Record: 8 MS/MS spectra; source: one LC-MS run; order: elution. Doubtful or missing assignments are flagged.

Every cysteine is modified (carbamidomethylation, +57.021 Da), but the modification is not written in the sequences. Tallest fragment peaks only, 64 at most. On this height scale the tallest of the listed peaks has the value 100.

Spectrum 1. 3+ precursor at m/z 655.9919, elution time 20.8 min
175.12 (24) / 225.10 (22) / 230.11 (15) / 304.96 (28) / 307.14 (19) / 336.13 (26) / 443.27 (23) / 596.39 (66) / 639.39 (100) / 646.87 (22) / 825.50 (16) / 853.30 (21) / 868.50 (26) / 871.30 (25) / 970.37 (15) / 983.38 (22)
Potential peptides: {"ESHSEDADVKTQPVPK[Carbamyl]R": "40%"}
Fragment annotation: 175.12 (y_1), 225.10 (SH internal), 230.11 (TQ internal), 336.13 (b_3-H2O), 443.27 (y_3), 639.39 (y_5), 853.30 (b_8-H2O), 868.50 (y_7), 871.30 (b_8), 970.37 (b_9)

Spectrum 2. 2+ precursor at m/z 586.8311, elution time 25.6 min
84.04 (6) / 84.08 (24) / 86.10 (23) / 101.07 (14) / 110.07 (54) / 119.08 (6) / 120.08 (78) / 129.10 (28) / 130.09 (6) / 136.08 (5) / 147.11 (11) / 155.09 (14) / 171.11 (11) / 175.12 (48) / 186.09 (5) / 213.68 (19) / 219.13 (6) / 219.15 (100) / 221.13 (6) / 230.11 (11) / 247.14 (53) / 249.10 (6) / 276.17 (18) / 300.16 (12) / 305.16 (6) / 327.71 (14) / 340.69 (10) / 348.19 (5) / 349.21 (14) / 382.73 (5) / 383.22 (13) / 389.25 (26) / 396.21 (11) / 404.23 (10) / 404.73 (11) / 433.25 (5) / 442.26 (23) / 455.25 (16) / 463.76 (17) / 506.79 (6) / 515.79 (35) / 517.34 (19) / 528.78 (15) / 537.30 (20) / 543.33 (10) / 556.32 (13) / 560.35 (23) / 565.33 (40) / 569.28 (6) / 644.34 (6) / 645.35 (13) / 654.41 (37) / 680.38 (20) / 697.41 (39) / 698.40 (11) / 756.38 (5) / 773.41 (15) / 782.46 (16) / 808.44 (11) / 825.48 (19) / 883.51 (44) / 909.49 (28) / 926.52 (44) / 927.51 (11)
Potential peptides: {"VFTQHK[Carbamyl]LTR": "90%"}
Fragment annotation: 84.04 (imm Q-NH3), 86.10 (imm L/I), 101.07 (imm Q), 110.07 (imm H), 120.08 (imm F), 175.12 (y_1), 219.15 (a_2), 230.11 (TQ internal), 247.14 (b_2), 276.17 (y_2), 340.69 (y_5-NH3++), 348.19 (b_3), 349.21 (y_5++), 389.25 (y_3), 404.23 (y_6-H2O++), 404.73 (y_6-NH3++), 455.25 (y_7-NH3++), 463.76 (y_7++), 528.78 (y_8-NH3++), 537.30 (y_8++), 543.33 (y_4-NH3), 560.35 (y_4), 680.38 (y_5-NH3), 697.41 (y_5), 808.44 (y_6-NH3), 909.49 (y_7-NH3), 926.52 (y_7)

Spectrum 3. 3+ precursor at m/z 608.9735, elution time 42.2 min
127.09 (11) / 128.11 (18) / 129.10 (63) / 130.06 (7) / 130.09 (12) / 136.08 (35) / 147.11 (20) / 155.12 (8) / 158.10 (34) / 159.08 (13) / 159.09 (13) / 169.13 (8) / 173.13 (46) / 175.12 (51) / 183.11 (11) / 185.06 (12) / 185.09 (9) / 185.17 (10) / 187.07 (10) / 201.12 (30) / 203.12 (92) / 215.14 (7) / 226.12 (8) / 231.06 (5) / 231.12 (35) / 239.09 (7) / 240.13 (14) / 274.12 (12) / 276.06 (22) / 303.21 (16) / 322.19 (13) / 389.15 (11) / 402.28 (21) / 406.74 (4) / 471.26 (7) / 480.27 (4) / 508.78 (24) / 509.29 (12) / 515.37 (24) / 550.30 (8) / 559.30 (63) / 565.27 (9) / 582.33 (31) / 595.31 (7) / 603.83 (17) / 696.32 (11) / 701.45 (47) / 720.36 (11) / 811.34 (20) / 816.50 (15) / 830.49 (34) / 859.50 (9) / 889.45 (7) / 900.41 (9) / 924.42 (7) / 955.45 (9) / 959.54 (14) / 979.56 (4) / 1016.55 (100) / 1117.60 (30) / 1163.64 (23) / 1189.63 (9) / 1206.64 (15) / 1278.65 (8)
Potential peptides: unassigned

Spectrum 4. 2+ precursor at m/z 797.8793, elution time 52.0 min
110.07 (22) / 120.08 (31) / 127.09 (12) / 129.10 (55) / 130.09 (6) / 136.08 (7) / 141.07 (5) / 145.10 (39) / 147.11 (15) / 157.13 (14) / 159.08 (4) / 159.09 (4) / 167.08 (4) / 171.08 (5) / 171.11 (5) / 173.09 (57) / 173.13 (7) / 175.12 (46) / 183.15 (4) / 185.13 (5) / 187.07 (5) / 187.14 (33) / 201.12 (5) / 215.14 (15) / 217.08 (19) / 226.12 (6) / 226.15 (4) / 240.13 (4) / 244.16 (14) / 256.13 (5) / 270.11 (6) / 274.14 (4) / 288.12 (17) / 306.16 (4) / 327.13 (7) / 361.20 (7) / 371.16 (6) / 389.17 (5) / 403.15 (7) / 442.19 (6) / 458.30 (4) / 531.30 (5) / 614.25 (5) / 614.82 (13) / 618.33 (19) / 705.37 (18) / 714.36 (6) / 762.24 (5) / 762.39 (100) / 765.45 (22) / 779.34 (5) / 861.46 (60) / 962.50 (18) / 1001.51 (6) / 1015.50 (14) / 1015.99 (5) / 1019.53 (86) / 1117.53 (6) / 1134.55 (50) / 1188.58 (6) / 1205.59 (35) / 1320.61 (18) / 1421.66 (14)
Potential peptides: {"TATDADGTVGSSGLWR picked at isotope +1": "99%"}
Fragment annotation: 141.07 (GT-H2O internal), 145.10 (a_2), 159.08 (GT internal), 159.09 (imm W), 171.11 (GL internal), 173.09 (b_2), 173.13 (TV-CO internal), 175.12 (y_1), 187.07 (DA internal), 201.12 (TV internal), 217.08 (TD internal), 256.13 (b_3-H2O), 270.11 (ATD-H2O internal), 274.14 (b_3), 288.12 (ATD internal), 361.20 (y_2), 371.16 (b_4-H2O), 389.17 (b_4), 403.15 (TDAD internal), 442.19 (b_5-H2O), 531.30 (y_4), 614.25 (b_7-H2O), 618.33 (y_5), 705.37 (y_6), 762.39 (y_7), 861.46 (y_8), 962.50 (y_9), 1001.51 (y_10-H2O), 1019.53 (y_10), 1117.53 (y_11-NH3), 1134.55 (y_11), 1188.58 (y_12-NH3), 1205.59 (y_12), 1320.61 (y_13), 1421.66 (y_14)

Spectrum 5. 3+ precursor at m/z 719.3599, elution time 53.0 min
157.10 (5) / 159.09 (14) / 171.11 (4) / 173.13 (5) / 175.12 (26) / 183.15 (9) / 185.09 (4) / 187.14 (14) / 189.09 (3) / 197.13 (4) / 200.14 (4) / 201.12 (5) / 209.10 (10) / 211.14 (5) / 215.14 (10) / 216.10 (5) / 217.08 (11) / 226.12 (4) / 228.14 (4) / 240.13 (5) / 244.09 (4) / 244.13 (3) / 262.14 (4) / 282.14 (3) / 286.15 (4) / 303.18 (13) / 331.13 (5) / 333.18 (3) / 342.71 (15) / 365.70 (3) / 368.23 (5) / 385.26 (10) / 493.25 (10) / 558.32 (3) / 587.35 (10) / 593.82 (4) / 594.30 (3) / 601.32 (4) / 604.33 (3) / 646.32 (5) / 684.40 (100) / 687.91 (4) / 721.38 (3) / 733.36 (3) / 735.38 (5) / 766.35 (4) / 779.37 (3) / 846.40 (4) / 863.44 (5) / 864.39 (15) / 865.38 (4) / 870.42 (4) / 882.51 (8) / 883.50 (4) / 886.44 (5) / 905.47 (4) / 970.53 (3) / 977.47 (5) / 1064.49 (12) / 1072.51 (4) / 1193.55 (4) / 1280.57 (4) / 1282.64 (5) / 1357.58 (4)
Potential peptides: {"ITNEKYDYTDNIPTTPLR picked at isotope +2": "50%", "ITNEKYDYTDN[Deamidated]IPTTPLR picked at isotope +1": "35%"}
The 1 Da shift has two readings: isotope or deamidation.
Fragment annotation (top candidate): 175.12 (y_1), 183.15 (IP-CO internal), 187.14 (a_2), 189.09 (TD-CO internal), 197.13 (b_2-H2O), 200.14 (NI-CO internal), 211.14 (IP internal), 215.14 (b_2), 216.10 (TN internal), 217.08 (TD internal), 228.14 (NI internal), 244.09 (NE internal), 331.13 (TDN internal), 342.71 (y_6++), 368.23 (y_3-NH3), 385.26 (y_3), 587.35 (y_5), 684.40 (y_6), 846.40 (b_7-H2O), 1357.58 (b_11)

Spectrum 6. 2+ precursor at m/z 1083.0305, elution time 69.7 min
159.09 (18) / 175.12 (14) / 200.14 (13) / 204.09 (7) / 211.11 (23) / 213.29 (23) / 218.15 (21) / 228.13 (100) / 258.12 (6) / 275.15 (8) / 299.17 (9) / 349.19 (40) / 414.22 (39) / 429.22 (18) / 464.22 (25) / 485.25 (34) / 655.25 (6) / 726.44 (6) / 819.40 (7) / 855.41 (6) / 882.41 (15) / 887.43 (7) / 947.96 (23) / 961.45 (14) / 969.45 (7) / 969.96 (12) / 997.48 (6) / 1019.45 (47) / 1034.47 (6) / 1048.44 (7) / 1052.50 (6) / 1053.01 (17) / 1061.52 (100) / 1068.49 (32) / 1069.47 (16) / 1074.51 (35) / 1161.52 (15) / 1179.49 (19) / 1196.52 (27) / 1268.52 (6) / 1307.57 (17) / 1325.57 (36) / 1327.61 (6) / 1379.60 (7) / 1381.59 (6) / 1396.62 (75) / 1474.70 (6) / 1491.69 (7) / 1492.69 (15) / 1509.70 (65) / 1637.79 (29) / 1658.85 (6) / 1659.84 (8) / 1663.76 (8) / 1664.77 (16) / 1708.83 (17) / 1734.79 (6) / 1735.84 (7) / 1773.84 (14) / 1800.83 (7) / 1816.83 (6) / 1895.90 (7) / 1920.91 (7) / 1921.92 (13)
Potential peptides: {"VQWAK[Carbamyl]LAEQGERFDDMAK": "85%"}
Fragment annotation: 159.09 (imm W), 200.14 (a_2), 211.11 (b_2-NH3), 218.15 (y_2), 228.13 (b_2), 258.12 (WA internal), 349.19 (y_3), 414.22 (b_3), 429.22 (WAK[Carbamyl] internal), 464.22 (y_4), 485.25 (b_4), 882.41 (y_7), 969.45 (y_16++), 969.96 (y_16++ M+1), 1068.49 (y_9), 1074.51 (precursor-NH3++), 1179.49 (y_10-NH3), 1196.52 (y_10), 1307.57 (y_11-H2O), 1325.57 (y_11), 1379.60 (y_12-NH3), 1396.62 (y_12), 1491.69 (y_13-H2O), 1492.69 (y_13-NH3), 1509.70 (y_13), 1663.76 (y_14-NH3), 1664.77 (y_14-NH3 M+1), 1734.79 (y_15-NH3), 1816.83 (b_15), 1920.91 (y_16-NH3), 1921.92 (y_16-NH3 M+1)

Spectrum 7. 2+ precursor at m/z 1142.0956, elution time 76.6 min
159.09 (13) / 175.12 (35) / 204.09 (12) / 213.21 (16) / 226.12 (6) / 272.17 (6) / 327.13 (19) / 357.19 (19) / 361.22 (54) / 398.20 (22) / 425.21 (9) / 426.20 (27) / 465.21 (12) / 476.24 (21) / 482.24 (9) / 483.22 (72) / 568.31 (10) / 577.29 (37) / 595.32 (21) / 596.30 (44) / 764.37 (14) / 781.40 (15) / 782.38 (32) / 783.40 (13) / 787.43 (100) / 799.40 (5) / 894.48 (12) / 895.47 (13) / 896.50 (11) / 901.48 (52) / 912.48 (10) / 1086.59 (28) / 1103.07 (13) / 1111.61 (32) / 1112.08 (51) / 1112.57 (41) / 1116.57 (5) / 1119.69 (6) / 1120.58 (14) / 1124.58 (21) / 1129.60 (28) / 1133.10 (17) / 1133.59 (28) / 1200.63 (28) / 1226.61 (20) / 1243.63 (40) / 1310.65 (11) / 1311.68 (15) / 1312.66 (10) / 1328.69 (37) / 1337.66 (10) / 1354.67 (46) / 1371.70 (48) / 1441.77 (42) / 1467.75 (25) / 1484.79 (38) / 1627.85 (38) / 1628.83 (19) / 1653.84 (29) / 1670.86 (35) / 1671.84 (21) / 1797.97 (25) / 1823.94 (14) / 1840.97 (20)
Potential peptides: {"QGTGVGLWIQNGK[Carbamyl]NPLTDSVR": "90%"}
Fragment annotation: 159.09 (imm W), 175.12 (y_1), 327.13 (b_4-NH3), 357.19 (GLW internal), 361.22 (y_3), 425.21 (b_5-H2O), 426.20 (b_5-NH3), 476.24 (y_4), 482.24 (b_6-H2O), 483.22 (b_6-NH3), 577.29 (y_5), 595.32 (b_7-H2O), 596.30 (b_7-NH3), 781.40 (b_8-H2O), 782.38 (b_8-NH3), 787.43 (y_7), 799.40 (b_8), 894.48 (b_9-H2O), 895.47 (b_9-NH3), 901.48 (y_8), 1112.57 (y_10-NH3), 1129.60 (y_10), 1133.10 (precursor-H2O++), 1133.59 (precursor-NH3++), 1226.61 (y_11-NH3), 1243.63 (y_11), 1354.67 (y_12-NH3), 1371.70 (y_12), 1467.75 (y_13-NH3), 1484.79 (y_13), 1653.84 (y_14-NH3), 1670.86 (y_14), 1823.94 (y_16-NH3), 1840.97 (y_16)

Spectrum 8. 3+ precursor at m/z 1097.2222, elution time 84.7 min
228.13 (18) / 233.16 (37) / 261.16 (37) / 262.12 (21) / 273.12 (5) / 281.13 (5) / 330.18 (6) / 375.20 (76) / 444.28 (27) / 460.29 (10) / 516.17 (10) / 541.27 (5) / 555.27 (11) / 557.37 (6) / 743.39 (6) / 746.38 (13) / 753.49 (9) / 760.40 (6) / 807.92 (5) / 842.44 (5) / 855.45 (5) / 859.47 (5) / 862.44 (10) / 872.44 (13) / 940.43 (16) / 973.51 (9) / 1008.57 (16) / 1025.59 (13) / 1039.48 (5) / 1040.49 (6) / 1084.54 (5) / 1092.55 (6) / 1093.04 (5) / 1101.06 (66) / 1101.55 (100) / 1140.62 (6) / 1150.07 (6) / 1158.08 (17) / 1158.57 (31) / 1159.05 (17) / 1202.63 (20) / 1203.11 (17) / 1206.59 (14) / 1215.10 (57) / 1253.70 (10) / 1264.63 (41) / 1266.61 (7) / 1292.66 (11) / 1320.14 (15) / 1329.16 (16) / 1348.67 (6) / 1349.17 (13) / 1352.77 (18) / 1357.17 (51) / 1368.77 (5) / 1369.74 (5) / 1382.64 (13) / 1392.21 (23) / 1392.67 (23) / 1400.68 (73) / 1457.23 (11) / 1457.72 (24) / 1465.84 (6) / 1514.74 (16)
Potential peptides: {"LFNISGQVNNPCTVEEEMSIPLRELIER picked at isotope +2": "90%"}
Fragment annotation: 228.13 (NI internal), 233.16 (a_2), 261.16 (b_2), 262.12 (FN internal), 273.12 (SGQ internal), 375.20 (b_3), 760.40 (b_7), 807.92 (y_13++), 842.44 (b_8-NH3), 859.47 (b_8), 872.44 (y_14++), 973.51 (b_9), 1008.57 (y_8-NH3), 1025.59 (y_8), 1092.55 (y_18-NH3++), 1101.06 (y_18++), 1101.55 (y_18++ M+1), 1158.08 (y_19++), 1158.57 (y_19++ M+1), 1206.59 (y_20-NH3++), 1215.10 (y_20++), 1264.63 (y_21++), 1320.14 (y_22-NH3++), 1348.67 (y_23-NH3++), 1349.17 (y_23-NH3++ M+1), 1357.17 (y_23++), 1400.68 (y_24++), 1457.23 (y_25++), 1457.72 (y_25++ M+1)

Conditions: The analysed material came from Dreissena polymorpha. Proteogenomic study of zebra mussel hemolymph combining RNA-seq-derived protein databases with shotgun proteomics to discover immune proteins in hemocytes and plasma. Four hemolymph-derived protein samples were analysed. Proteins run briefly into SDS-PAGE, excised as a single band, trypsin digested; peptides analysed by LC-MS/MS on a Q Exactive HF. The protease here was trypsin.